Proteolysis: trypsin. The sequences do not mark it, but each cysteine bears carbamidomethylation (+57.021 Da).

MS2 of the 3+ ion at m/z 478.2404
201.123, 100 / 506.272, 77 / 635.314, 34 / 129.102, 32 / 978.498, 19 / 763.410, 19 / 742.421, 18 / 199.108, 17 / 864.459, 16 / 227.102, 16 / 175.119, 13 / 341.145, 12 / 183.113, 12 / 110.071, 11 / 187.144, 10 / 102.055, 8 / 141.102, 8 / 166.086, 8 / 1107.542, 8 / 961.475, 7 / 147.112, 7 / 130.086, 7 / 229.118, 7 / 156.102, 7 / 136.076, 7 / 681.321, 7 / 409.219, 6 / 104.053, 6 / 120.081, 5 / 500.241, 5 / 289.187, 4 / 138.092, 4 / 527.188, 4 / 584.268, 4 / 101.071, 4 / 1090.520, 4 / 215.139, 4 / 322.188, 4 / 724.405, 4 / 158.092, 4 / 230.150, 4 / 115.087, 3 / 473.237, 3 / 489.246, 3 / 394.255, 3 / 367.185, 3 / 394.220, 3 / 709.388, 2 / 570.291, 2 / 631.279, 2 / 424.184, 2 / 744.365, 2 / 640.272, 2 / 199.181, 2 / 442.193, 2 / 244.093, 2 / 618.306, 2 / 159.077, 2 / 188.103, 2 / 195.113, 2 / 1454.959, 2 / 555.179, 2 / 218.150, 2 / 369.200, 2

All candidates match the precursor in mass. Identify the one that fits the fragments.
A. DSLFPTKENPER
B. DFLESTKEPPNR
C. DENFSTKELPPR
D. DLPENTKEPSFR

D, which is DLPENTKEPSFR. b and y ion matches: 1 for A, 1 for B, 1 for C and 10 for D.

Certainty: very high, 99%
Fragment matches: 102.055 [imm(E)]; 120.081 [imm(F)]; 158.092 [y1-NH3]; 175.119 [y1]; 199.108 [PE-CO internal]; 201.123 [a2]; 227.102 [PE internal]; 229.118 [b2]; 230.150 [TK internal]; 244.093 [EN internal]; 322.188 [y2]; 341.145 [PEN internal]; 409.219 [y3]; 442.193 [PENT internal]; 473.237 [ENTK internal]; 489.246 [y4-NH3]; 506.272 [y4]; 570.291 [PENTK internal]; 635.314 [y5]; 763.410 [y6]; 864.459 [y7]; 961.475 [y8-NH3]; 978.498 [y8]; 1090.520 [y9-NH3]; 1107.542 [y9]